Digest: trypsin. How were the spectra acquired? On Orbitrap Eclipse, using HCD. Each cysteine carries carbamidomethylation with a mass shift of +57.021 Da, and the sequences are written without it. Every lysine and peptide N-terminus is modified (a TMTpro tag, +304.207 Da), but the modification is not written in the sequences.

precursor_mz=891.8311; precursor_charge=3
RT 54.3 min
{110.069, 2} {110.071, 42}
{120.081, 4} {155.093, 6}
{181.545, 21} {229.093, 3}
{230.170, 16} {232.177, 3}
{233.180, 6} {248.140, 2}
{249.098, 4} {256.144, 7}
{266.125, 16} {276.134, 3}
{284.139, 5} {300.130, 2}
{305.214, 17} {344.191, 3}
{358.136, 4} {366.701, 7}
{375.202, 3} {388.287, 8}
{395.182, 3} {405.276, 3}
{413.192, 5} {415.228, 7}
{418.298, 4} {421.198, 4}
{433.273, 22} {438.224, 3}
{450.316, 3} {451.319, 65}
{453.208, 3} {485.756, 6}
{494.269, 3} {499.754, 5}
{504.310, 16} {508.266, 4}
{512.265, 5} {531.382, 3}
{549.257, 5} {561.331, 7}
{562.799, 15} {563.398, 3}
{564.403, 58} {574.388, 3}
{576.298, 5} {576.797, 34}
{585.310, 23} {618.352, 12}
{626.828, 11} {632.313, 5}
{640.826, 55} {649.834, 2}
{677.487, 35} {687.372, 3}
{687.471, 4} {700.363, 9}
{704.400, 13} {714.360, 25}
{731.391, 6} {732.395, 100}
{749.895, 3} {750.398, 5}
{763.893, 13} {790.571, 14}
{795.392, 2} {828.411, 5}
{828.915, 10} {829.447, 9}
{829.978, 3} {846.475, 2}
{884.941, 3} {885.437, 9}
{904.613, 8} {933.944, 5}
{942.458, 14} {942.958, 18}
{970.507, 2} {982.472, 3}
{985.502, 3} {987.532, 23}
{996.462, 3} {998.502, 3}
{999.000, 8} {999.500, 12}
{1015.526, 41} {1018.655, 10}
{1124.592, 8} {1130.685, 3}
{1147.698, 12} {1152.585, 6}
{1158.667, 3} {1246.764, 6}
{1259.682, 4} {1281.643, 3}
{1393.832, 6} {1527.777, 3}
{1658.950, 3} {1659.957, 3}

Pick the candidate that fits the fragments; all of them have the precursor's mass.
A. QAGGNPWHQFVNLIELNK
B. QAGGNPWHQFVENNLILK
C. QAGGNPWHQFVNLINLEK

B, sequence QAGGNPWHQFVENNLILK. Matching b and y ions: 19 for A, 27 for B and 18 for C.

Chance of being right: 99%
Explained peaks: 451.319 y1 | 564.403 y2 | 677.487 y3 | 790.571 y4 | 904.613 y5 | 1018.655 y6 | 1147.698 y7 | 1246.764 y8 | 1393.832 y9 | 1658.950 y11 | 829.978 y11++ | 433.273 b1 | 504.310 b2 | 561.331 b3 | 618.352 b4 | 732.395 b5 | 829.447 b6 | 1015.526 b7 | 1152.585 b8 | 576.797 b8++ | 640.826 b9++ | 714.360 b10++ | 763.893 b11++ | 828.411 b12++ | 885.437 b13++ | 942.458 b14++ | 999.000 b15++ | 998.502 b7-NH3 | 632.313 b9-NH3++ | 933.944 b14-NH3++ | 405.276 a1 | 704.400 a5 | 987.532 a7 | 1124.592 a8 | 229.093 int. NN | 248.140 int. QF-CO | 256.144 int. PW-CO | 266.125 int. HQ | 276.134 int. QF | 284.139 int. PW | 300.130 int. AGGN | 358.136 int. ENN | 375.202 int. QFV | 413.192 int. HQF | 421.198 int. PWH | 512.265 int. HQFV | 549.257 int. PWHQ | 795.392 int. PWHQFV | 110.071 imm. H | 120.081 imm. F | 305.214 whole tag | 828.915 b12++ isotope | 942.958 b14++ isotope | 999.500 b15++ isotope | 1659.957 y11 isotope